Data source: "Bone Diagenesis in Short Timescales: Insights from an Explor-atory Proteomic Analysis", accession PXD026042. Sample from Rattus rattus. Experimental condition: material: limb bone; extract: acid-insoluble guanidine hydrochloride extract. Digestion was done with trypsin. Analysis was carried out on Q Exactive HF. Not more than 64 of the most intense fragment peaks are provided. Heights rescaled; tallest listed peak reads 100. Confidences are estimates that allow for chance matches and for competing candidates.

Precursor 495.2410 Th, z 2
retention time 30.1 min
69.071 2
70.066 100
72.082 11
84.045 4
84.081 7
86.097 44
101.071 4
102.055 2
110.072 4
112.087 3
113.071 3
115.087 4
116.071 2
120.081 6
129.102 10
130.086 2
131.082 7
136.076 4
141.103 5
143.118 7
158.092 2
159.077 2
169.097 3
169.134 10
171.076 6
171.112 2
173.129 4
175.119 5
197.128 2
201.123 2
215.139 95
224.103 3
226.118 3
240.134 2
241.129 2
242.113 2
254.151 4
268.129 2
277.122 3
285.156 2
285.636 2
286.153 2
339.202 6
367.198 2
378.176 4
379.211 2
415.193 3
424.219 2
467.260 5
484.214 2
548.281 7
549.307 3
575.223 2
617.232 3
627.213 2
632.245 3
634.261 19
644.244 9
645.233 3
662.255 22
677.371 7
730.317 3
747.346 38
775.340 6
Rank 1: REEC[Carbamidomethyl]SIPV [fairly confident, 95%]
Modifications: carbamidomethylation on C4
Calculated monoisotopic mass: 988.4648 Da
Precursor mass error: +2.7 ppm
Bond coverage: 5 of 7
Protein match: Prothrombin (F2, P18292)
Peptide ends: one end was not made by the enzyme
Order not shown by the fragments: R1-E2, P7-V8
Assignments:
m/z 70.066: P immonium
m/z 72.082: V immonium
m/z 84.045: E-18 immonium
m/z 86.097: L/I immonium
m/z 102.055: E immonium
m/z 112.087: R-17 immonium
m/z 173.129: int. SI-28
m/z 197.128: y2-18
m/z 201.123: int. SI
m/z 215.139: y2
m/z 286.153: b2
m/z 415.193: b3
m/z 575.223: b4
m/z 634.261: a5
m/z 644.244: b5-18
m/z 645.233: b5-17
m/z 662.255: b5
m/z 747.346: a6
m/z 775.340: b6